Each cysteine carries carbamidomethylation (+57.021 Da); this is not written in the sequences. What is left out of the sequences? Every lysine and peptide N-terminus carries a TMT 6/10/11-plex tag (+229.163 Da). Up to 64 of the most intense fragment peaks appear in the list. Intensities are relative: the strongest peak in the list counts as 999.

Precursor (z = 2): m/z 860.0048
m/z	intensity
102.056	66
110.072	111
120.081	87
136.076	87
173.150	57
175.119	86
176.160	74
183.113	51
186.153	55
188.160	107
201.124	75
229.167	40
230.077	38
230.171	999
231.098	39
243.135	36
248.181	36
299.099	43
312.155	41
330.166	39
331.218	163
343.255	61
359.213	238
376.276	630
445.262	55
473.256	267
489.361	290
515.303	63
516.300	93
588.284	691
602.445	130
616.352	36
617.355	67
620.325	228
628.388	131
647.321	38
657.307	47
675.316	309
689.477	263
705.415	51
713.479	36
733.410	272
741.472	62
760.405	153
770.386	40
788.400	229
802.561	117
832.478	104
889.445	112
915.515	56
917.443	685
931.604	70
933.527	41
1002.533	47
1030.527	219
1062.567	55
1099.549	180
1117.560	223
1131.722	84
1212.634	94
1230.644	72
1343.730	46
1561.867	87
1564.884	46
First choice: ENDSLEISLIK (prob. 99%)
Bonds covered: 10 of 10; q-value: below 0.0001; From protein: NudC domain-containing protein 1 (Nudcd1, Q6PIP5); Precursor neutral mass: 1717.995 Da; Order taken from the database: none
What each peak is: 376.276: y(1), 489.361: y(2), 602.445: y(3), 689.477: y(4), 802.561: y(5), 931.604: y(6), 1131.722: y(8), 359.213: b(1), 473.256: b(2), 588.284: b(3), 675.316: b(4), 788.400: b(5), 917.443: b(6), 1030.527: b(7), 1117.560: b(8), 1230.644: b(9), 1343.730: b(10), 657.307: b(4)-H2O, 770.386: b(5)-H2O, 1099.549: b(8)-H2O, 1212.634: b(9)-H2O, 331.218: a(1), 445.262: a(2), 647.321: a(4), 760.405: a(5), 889.445: a(6), 1002.533: a(7), 183.113: int. SL-H2O, 201.124: int. SL, 230.077: int. ND, 243.135: int. LE, 312.155: int. SLE-H2O, 330.166: int. SLE, 102.056: Imm-E, 230.171: tag ion

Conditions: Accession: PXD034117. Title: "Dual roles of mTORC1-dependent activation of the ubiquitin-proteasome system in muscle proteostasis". The origin of the sample is Mus musculus. Sample conditions: material: skeletal muscle. Proteins were cut into peptides with trypsin. Instrument of acquisition: Q Exactive HF.